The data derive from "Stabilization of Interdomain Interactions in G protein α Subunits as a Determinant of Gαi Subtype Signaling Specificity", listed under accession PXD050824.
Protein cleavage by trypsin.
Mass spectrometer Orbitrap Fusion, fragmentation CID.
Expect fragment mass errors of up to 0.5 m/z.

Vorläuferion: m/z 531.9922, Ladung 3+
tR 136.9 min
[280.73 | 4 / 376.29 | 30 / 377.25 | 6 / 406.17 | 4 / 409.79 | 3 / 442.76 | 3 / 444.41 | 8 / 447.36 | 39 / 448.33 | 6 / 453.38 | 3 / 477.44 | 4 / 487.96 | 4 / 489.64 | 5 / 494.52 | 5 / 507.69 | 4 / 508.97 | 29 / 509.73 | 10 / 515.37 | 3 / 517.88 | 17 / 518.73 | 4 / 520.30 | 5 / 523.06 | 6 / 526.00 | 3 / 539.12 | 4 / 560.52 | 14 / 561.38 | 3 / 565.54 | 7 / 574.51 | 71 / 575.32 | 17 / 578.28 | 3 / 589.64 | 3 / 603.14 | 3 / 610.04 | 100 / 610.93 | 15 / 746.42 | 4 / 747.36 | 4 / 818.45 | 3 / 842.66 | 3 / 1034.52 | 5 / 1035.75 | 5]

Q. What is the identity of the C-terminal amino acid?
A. Lysine [K].

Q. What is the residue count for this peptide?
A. 11 amino acid residues.

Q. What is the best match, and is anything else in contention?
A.
  (tmt)-LSGFIASELAK(tmt)	confident

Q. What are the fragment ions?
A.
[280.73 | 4 [y(3)²⁺] / 376.29 | 30 [y(1)] / 377.25 | 6 [y(1) 13C] / 406.17 | 4 [none] / 409.79 | 3 [b(6)²⁺] / 442.76 | 3 [none] / 444.41 | 8 [b(7)-H2O²⁺] / 447.36 | 39 [y(2)] / 448.33 | 6 [y(2) 13C] / 453.38 | 3 [b(7)²⁺] / 477.44 | 4 [none] / 487.96 | 4 [none] / 489.64 | 5 [none] / 494.52 | 5 [none] / 507.69 | 4 [none] / 508.97 | 29 [b(8)-H2O²⁺] / 509.73 | 10 [none] / 515.37 | 3 [none] / 517.88 | 17 [b(8)²⁺] / 518.73 | 4 [none] / 520.30 | 5 [none] / 523.06 | 6 [none] / 526.00 | 3 [none] / 539.12 | 4 [none] / 560.52 | 14 [y(3)] / 561.38 | 3 [y(3) 13C] / 565.54 | 7 [none] / 574.51 | 71 [b(9)²⁺] / 575.32 | 17 [none] / 578.28 | 3 [none] / 589.64 | 3 [none] / 603.14 | 3 [none] / 610.04 | 100 [b(10)²⁺] / 610.93 | 15 [none] / 746.42 | 4 [none] / 747.36 | 4 [b(5)] / 818.45 | 3 [b(6)] / 842.66 | 3 [none] / 1034.52 | 5 [b(8)] / 1035.75 | 5 [none]]

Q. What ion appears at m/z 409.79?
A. Ion: b(6)²⁺. m/z: 409.79. Corresponds to the first 6 residues (LSGFIA), charge 2+.

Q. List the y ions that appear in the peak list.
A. y1, y2 and y3.